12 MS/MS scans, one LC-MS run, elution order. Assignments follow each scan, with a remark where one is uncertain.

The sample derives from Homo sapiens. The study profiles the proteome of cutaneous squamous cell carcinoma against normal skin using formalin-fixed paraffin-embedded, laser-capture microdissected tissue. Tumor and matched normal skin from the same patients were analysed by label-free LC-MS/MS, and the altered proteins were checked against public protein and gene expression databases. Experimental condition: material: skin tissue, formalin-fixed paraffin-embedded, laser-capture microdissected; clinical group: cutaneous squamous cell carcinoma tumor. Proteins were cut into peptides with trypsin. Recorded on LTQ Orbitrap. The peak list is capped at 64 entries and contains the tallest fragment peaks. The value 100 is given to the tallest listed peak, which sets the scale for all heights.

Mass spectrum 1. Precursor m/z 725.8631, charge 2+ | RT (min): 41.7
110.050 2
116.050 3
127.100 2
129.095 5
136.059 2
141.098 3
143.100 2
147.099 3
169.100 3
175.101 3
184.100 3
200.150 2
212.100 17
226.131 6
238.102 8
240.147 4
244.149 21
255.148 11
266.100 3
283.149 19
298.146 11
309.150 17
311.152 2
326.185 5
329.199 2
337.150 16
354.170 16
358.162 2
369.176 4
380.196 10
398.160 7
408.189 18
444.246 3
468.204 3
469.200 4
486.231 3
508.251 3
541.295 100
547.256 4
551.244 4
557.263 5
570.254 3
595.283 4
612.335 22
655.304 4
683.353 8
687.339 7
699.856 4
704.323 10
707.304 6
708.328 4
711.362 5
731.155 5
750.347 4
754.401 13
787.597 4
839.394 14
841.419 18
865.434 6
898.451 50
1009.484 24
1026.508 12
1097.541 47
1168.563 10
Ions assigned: b2 212.100, a3 255.148, b4 354.170, y4 444.246, y5 541.295, y6 612.335, y7 683.353, b9-H2O 750.347, y8 754.401, b10 839.394, y9 841.419, y10 898.451, y11-NH3 1009.484, y11 1026.508, y12 1097.541, y13 1168.563
Assignment: [+57.0215]-GPAAAQGSAAAPAEPK
Certainty: likely
Competing matches: n/a

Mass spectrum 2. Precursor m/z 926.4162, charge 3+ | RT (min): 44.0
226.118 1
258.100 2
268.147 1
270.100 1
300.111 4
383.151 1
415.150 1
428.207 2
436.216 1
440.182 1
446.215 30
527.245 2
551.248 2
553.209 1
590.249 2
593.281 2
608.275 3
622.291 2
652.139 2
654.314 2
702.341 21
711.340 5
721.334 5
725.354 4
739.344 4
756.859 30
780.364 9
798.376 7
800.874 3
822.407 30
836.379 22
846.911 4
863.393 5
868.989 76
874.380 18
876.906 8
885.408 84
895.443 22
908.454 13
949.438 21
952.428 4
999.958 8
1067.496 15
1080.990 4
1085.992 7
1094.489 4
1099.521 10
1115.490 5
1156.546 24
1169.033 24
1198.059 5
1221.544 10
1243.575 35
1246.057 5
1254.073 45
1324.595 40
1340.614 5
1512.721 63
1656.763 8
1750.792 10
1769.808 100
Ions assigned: int GPA 226.118, b4 383.151, y4-H2O 428.207, int PP[+15.9949]GPA 436.216, y4 446.215, b7-H2O 590.249, y13²⁺ 622.291, y7 702.341, y16²⁺ 756.859, y9 874.380, y19-NH3²⁺ 876.906, y19²⁺ 885.408, y21²⁺ 949.438, b22²⁺ 952.428, y22²⁺ 999.958, y11 1099.521, y12 1156.546, y27²⁺ 1198.059, y13 1243.575, y28-NH3²⁺ 1246.057, y16 1512.721, y18 1656.763, y19 1769.808
Assignment: DGPP[+15.9949]GPAGNTGAP[+15.9949]GSP[+15.9949]GVSGPKGDAGQP[+15.9949]GEK
Certainty: possible
Competing matches: n/a

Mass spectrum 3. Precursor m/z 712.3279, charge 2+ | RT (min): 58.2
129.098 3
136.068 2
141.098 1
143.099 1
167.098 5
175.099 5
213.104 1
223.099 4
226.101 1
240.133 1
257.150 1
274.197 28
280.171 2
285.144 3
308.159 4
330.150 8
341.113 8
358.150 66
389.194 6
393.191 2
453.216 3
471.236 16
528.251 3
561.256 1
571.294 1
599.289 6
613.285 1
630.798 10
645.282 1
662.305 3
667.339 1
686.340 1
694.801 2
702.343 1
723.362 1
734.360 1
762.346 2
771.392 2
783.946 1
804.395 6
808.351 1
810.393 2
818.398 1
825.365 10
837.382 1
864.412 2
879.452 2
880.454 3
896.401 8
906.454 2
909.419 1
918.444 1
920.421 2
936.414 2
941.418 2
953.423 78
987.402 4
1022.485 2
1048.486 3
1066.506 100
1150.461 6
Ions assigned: a2 330.150, b2 358.150, b3-H2O 453.216, b3 471.236, b4 528.251, y5 561.256, a5 571.294, b5 599.289, y11²⁺ 630.798, y6-NH3 645.282, y6 662.305, a6 734.360, b6 762.346, y7 825.365, y8 896.401, b8 920.421, y9 953.423, y10-H2O 1048.486, y10 1066.506, b10 1150.461
Assignment: YH[+57.0215]LGAYTGDDVR
Certainty: likely
Competing matches: n/a

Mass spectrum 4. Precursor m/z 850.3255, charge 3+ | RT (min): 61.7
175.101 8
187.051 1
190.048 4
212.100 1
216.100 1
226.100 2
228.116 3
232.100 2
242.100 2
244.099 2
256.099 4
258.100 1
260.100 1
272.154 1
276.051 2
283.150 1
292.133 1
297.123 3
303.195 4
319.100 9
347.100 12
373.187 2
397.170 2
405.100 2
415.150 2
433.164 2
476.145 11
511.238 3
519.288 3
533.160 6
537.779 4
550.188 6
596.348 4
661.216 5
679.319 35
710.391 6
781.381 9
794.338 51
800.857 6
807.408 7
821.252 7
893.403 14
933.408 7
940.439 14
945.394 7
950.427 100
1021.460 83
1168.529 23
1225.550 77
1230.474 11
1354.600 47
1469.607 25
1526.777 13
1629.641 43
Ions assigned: a2 319.100, b2 347.100, int C[+57.0215]DE 405.100, b3 476.145, y9²⁺ 511.238, y4 519.288, b4 533.160, b5 661.216, y5 679.319, y6 794.338, b6 821.252, y7 893.403, y8-NH3 933.408, y8 950.427, y9 1021.460, y10 1168.529, y11 1225.550, y12 1354.600, y13 1469.607, y14 1629.641
Assignment: [+57.0215]-C[+57.0215]EEGQC[+57.0215]VC[+57.0215]DEGFAGVDC[+57.0215]SEKR
Certainty: likely
Competing matches: n/a

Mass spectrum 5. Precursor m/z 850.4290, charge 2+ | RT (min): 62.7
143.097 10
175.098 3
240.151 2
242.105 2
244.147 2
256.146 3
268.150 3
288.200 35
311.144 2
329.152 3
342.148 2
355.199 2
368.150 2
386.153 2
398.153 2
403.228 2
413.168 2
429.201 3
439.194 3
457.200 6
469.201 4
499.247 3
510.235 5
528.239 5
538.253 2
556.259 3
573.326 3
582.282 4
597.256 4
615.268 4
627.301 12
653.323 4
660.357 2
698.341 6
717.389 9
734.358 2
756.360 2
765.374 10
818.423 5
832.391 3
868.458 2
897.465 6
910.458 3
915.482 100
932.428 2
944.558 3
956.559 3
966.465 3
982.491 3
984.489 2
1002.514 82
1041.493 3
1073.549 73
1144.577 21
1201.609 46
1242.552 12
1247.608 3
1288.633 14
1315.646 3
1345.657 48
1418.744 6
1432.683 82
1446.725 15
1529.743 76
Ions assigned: y2 288.200, b3 355.199, y3 403.228, int PSGSGA 457.200, b5 499.247, b6-H2O 538.253, b6 556.259, y5 573.326, b7 627.301, y6 660.357, b8 698.341, y7 717.389, y17-H2O²⁺ 756.360, y17²⁺ 765.374, y8 818.423, y9-H2O 897.465, y9 915.482, y10-H2O 984.489, y10 1002.514, y11 1073.549, y12 1144.577, y13 1201.609, y14 1288.633, y15 1345.657, y16 1432.683, y17 1529.743
Assignment: [+57.0215]-LPSGSGAASPTGSAVDIR
Certainty: probable
Competing matches: n/a

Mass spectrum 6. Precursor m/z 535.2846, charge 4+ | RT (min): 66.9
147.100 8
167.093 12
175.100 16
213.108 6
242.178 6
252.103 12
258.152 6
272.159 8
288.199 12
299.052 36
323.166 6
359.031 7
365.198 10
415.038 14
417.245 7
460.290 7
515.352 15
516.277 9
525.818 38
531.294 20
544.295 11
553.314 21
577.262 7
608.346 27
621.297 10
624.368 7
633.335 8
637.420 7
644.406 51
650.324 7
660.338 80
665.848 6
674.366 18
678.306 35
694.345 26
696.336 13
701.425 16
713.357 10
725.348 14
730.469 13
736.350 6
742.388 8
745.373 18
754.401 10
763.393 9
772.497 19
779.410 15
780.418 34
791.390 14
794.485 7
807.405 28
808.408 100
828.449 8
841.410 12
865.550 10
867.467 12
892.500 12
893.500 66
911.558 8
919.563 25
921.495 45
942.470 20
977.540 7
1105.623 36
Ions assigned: b3 365.198, y7²⁺ 460.290, y4 515.352, y9²⁺ 553.314, b5 577.262, y10-H2O²⁺ 608.346, y5 644.406, y11-NH3²⁺ 665.848, y11²⁺ 674.366, b6 678.306, y6 772.497, b7 791.390, y7 919.563, y9 1105.623
Assignment: LGH[+57.0215]PDTLNQGEFKELVRK
Certainty: unlikely
Competing matches: [+57.0215]-LGHPDTLNQGEFKELVRK, unlikely
These differ only in where the modification sits.

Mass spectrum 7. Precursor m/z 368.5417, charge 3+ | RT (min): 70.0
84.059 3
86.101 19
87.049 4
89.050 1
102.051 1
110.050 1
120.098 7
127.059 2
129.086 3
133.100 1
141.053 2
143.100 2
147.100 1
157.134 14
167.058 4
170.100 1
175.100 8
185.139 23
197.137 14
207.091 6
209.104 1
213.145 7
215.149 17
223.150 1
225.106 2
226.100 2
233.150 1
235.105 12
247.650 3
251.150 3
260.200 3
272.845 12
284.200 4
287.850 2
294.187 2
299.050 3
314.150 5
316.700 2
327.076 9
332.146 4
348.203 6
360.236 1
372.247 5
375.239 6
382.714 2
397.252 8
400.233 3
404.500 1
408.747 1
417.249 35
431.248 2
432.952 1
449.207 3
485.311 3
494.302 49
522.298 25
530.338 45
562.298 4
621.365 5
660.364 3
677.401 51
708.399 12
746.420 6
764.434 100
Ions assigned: int SF 235.105, y2 360.236, y6²⁺ 382.714, y3-NH3 400.233, y3 417.249, y7²⁺ 431.248, y4 530.338, y5 677.401, y6-H2O 746.420, y6 764.434
Assignment: ELPSFLGK[+57.0215]R
Certainty: likely
Competing matches: n/a

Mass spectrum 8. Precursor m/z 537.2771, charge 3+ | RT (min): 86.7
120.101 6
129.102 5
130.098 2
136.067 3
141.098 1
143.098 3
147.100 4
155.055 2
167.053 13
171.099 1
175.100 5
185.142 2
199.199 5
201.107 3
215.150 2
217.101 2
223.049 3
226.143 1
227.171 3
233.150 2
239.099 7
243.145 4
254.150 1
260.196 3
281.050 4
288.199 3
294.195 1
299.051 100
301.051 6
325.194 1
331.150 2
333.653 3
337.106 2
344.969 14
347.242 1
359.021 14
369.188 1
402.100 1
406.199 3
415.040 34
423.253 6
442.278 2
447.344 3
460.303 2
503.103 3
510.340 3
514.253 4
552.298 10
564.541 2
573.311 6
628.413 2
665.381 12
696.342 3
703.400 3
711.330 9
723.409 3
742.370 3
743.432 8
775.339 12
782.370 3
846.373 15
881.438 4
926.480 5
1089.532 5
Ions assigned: y1-H2O 129.102, y2 260.196, y3 423.253, y4 552.298, y5 665.381, b6 775.339, b7-CH4SO 782.370, b7 846.373, b8-CH4SO 881.438
Assignment: [+57.0215]-GM[+15.9949]LREDAVLEYLK
Certainty: likely
Competing matches: GM[+15.9949]LRE[+57.0215]DAVLEYLK, unlikely
These differ only in where the modification sits.

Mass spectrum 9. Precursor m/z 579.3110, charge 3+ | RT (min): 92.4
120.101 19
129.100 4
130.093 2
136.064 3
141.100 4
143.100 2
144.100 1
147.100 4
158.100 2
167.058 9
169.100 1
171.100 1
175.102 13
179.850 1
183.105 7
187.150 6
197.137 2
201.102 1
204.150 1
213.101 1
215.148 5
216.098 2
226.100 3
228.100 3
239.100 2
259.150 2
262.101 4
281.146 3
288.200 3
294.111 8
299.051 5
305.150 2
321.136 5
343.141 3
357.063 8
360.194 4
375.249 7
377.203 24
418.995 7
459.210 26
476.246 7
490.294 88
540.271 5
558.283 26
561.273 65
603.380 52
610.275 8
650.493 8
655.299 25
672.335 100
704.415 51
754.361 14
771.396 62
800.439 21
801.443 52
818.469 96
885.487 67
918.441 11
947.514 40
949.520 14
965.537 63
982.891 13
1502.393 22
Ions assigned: a2 215.148, int NT 216.098, int FNTI 476.246, y4 490.294, b5-H2O 540.271, b5 558.283, y5 603.380, b6-NH3 655.299, b7 771.396, y7-NH3 801.443, y7 818.469, y8 965.537
Assignment: [+57.0215]-KGTDVNVFNTILTTR
Certainty: unlikely
Competing matches: KGTD[+57.0215]VNVFNTILTTR, unlikely; K[+57.0215]GTDVNVFNTILTTR, unlikely
These differ only in where the modification sits.

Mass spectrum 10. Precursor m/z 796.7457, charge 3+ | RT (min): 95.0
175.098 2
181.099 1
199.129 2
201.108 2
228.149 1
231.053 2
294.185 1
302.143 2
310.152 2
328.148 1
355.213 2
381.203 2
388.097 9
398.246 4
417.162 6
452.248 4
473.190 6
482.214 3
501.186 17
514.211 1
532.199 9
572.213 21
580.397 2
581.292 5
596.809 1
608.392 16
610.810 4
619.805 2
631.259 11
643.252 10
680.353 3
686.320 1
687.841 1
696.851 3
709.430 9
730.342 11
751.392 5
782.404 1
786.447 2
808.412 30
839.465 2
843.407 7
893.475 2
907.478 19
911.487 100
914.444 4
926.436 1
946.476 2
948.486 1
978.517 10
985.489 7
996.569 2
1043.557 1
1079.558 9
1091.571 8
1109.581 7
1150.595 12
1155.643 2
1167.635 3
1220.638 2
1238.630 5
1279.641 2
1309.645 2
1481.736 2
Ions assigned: y2 294.185, int PTE 328.148, b6²⁺ 355.213, y3 381.203, b3 398.246, y4 452.248, y5 581.292, b5 608.392, b11-H2O²⁺ 610.810, b11²⁺ 619.805, y6 680.353, b13-H2O²⁺ 696.851, b6 709.430, y7 751.392, b15-NH3²⁺ 782.404, y8 808.412, b8-H2O 893.475, y9 907.478, b8 911.487, y10 978.517, y11 1079.558, b10-H2O 1091.571, b10 1109.581, y12 1150.595, b11-H2O 1220.638, b11 1238.630, y13 1279.641, b12 1309.645, b14 1481.736
Assignment: [+57.0215]-RLAPITSDPTEATAVGAVEASFK
Certainty: likely
Competing matches: n/a

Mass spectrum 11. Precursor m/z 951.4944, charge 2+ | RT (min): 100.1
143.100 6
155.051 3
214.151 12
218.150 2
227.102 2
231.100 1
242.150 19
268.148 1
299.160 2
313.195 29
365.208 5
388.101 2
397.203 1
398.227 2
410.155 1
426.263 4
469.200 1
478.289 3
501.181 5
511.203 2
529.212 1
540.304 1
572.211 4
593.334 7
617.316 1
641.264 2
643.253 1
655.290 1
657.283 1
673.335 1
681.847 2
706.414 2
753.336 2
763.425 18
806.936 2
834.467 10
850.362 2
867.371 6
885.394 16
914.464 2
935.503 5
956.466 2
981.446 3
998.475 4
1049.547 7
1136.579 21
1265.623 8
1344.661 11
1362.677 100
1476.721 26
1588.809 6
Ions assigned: a2 214.151, y2 218.150, int PE 227.102, b2 242.150, y3 365.208, b4 426.263, y4 478.289, b5 540.304, y5 593.334, y13-NH3²⁺ 673.335, y13²⁺ 681.847, y6 706.414, y7 763.425, y8 834.467, y9 935.503, y10 1049.547, y11 1136.579, y12 1265.623, y13-H2O 1344.661, y13 1362.677, y14 1476.721
Assignment: [+57.0215]-LAALNPESNTAGLDIFAK
Certainty: likely
Competing matches: n/a

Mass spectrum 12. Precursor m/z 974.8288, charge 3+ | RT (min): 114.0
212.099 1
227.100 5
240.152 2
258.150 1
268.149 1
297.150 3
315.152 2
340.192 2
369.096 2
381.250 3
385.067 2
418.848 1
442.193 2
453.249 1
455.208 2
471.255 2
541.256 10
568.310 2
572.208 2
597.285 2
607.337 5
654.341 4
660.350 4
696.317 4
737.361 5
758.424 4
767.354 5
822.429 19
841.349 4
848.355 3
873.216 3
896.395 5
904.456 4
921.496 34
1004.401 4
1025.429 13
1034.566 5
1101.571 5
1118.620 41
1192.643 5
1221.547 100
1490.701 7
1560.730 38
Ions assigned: int NP 212.099, int PE 227.100, b3 381.250, int PESQ 442.193, int PVEE 455.208, int PESQV 541.256, int PVEEAA 597.285, b5 607.337, int PESQVI 654.341, y6 696.317, y7 767.354, b7 822.429, y8 896.395, b8-NH3 904.456, b8 921.496, y9 1025.429, b9 1034.566, b10-NH3 1118.620, y11 1221.547, y14 1560.730
Assignment: [+57.0215]-LPIPESQVITINPELPVEEAAEDYAK
Certainty: unlikely
Competing matches: n/a